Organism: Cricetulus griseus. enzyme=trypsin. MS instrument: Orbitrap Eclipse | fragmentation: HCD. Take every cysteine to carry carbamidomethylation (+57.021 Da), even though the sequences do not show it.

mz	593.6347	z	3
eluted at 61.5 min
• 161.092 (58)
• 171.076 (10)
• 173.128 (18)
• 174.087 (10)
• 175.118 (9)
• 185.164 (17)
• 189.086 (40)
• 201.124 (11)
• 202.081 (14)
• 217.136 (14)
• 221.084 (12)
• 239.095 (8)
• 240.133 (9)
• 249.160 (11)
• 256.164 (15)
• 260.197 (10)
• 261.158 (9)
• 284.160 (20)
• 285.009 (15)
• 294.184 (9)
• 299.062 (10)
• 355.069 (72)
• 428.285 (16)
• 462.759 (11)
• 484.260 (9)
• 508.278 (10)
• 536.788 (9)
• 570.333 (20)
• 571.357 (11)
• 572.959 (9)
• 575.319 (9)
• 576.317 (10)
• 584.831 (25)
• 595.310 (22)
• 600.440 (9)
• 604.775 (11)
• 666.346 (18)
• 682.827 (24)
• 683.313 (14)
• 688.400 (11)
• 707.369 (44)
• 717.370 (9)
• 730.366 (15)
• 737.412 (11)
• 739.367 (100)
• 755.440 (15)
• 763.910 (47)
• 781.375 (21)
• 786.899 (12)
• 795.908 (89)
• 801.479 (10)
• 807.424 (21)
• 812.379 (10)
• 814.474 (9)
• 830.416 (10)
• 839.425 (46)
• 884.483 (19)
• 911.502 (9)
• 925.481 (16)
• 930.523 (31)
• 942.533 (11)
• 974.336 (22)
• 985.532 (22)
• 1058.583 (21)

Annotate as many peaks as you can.
y2 +LK = 260.20 | y4 +TM(ox) = 508.28 | y5 +S = 595.31 | y6 +A = 666.35 | y7 +D = 781.38 | y12++ = 604.78 | y13++ +R = 682.83 | y14++ +L = 739.37 | y15++ +I = 795.91 | y16++ +S = 839.43 | b2 +TS = 189.09 | b5 +ILR = 571.36 | y14-CH4SO++ = 707.37 | y14-H2O++ = 730.37 | y15-CH4SO++ = 763.91 | y15-H2O++ = 786.90 | y16-CH4SO++ = 807.42 | y16-H2O++ = 830.42 | b2-H2O = 171.08 | b3-H2O = 284.16 | a2 = 161.09 | int SI-CO = 173.13 | int SI = 201.12 | int GGS = 202.08

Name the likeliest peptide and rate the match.
TSILRPGGSEDASTM(ox)LK
P(correct): 0.99

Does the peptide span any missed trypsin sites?
It has none.

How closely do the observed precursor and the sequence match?
By calculation the m/z is 593.6366, which means an error of -3.2 ppm.